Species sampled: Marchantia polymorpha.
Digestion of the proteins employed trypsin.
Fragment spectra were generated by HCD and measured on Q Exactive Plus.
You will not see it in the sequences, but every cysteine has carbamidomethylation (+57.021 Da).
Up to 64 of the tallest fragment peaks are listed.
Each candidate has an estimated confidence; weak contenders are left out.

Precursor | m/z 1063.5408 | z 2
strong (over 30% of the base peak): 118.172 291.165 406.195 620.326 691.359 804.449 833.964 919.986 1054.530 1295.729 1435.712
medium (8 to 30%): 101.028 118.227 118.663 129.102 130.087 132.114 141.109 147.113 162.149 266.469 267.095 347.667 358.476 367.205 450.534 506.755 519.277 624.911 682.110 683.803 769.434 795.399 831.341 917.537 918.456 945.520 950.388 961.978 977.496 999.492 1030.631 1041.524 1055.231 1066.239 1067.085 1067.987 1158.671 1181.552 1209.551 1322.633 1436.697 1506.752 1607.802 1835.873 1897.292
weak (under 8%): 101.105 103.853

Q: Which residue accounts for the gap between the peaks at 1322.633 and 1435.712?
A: Gap of 113.079 observed, consistent with residue mass 113.084 for leucine or isoleucine (L/I).

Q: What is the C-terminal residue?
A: Lysine, i.e. K.

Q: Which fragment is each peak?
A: 1054.530 is parent-H2O++ | 291.165 is y3 | 919.986 is y18++ | 691.359 is y7 | 406.195 is y4 | 1435.712 is b14 | 804.449 is y8 | 620.326 is y6 | 1295.729 is y12 | 833.964 is y16++ | 1322.633 is b13 | 950.388 is b10-H2O | 1158.671 is y11 | 977.496 is y19++ | 519.277 is y5 | 1506.752 is b15 | 769.434 is y15++ | 795.399 is b16-H2O++ | 1209.551 is b12 | 1030.631 is y10 | 917.537 is y9 | 961.978 is b19++ | 147.113 is y1 | 918.456 is b18++ | 1607.802 is b16 | 831.341 is b9 | 1181.552 is a12 | 130.087 is y1-NH3 | 129.102 is y1-H2O

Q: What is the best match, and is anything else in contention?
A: TADGDEGGKHQLIIATIDSGK
Estimated confidence: high

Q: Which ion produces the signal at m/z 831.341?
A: That's b9 at m/z 831.341, in other words the first 9 residues (TADGDEGGK), charge 1+.

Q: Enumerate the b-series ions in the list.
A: b9, b12, b13, b14, b15, b16, b18 and b19.